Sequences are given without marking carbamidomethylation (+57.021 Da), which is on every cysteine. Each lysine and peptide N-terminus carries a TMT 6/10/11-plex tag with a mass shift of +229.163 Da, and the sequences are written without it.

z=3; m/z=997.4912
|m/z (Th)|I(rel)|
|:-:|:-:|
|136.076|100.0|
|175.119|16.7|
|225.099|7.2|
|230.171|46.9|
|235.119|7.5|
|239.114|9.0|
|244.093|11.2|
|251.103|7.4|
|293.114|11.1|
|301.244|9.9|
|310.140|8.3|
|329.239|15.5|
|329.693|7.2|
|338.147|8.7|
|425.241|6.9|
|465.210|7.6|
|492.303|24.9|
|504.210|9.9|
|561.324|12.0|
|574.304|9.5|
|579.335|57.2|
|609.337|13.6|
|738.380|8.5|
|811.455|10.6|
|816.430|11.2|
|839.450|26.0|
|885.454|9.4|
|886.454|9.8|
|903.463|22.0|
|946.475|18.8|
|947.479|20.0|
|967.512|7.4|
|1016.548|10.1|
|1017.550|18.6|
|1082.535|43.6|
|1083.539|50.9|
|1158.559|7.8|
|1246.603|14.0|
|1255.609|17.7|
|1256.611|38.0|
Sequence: VYSPYQDYYEVVPPN[Deamidated]AHEATYVR, 98%
PTMs: deamidation on N15; Precursor mass error: +6.0 ppm; Protein: Pleckstrin homology domain-containing family B member 1 (Plekhb1, Q9QYE9); Residues the ladder does not order: P4-Y5, Y8-V12, P14-N15, A16-H17, A19-V22
Annotated peaks: y1 (175.119), y5 (609.337), y6 (738.380), y8 (946.475), y10 (1158.559), y11 (1255.609), b1 (329.239), b2 (492.303), b3 (579.335), b5 (839.450), b6 (967.512), b7 (1082.535), b3-H2O (561.324), a1 (301.244), a5 (811.455), internal QD (244.093), internal YS (251.103), internal YE (293.114), internal PPN[Deamidated] (310.140), internal AHE (338.147), internal EVVP (425.241), internal PYQD (504.210), immonium Y (136.076), intact tag (230.171), y8 M+1 (947.479), b7 M+1 (1083.539)

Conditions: organism=Mus musculus. Conditions of this sample: material: spinal cord, Triton X-100 insoluble fraction; extract: 0.5% Triton X-100 insoluble fraction. Cleavage enzyme: trypsin. The instrument in this experiment was Orbitrap Fusion Lumos.